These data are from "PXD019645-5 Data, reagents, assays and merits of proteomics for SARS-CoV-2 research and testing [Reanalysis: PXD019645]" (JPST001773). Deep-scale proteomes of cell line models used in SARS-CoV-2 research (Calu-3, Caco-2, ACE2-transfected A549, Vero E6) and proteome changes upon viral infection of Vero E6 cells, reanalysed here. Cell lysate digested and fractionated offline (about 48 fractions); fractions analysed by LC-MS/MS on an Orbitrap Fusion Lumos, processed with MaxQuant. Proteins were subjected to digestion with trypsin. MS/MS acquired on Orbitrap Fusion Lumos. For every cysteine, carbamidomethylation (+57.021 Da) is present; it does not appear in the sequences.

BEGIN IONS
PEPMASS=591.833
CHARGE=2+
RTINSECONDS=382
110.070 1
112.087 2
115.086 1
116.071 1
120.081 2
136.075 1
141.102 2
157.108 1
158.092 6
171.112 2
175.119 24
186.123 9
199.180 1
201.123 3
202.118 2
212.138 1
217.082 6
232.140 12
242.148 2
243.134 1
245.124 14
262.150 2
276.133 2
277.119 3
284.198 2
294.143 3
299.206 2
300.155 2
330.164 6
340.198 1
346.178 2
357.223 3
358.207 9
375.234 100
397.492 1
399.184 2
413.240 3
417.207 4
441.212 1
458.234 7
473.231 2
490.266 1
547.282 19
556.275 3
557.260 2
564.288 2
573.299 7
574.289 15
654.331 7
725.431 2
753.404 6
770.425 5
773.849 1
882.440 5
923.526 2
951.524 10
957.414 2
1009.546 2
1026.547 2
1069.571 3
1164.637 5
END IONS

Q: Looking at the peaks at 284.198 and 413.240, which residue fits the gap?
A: Here the gap is 129.042, a match for glutamate (E) with its residue mass of 129.043.

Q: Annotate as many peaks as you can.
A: y1 = 175.119, y2 = 232.140, y4 = 458.234, y7 = 770.425, y10 = 1069.571, b2 = 171.112, b3 = 284.198, b4 = 413.240, b7 = 725.431, b9 = 951.524, y1-H2O = 157.108, y1-NH3 = 158.092, y4-NH3 = 441.212, y6-NH3 = 654.331, y7-NH3 = 753.404, y8-NH3 = 882.440, a9 = 923.526, int(GLE) = 300.155, immonium R-NH3 = 112.087

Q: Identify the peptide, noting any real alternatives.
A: LGLEVGRPEGR
Conf.: high
Alternatives: none close

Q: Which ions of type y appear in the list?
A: y1, y2, y4, y7 and y10.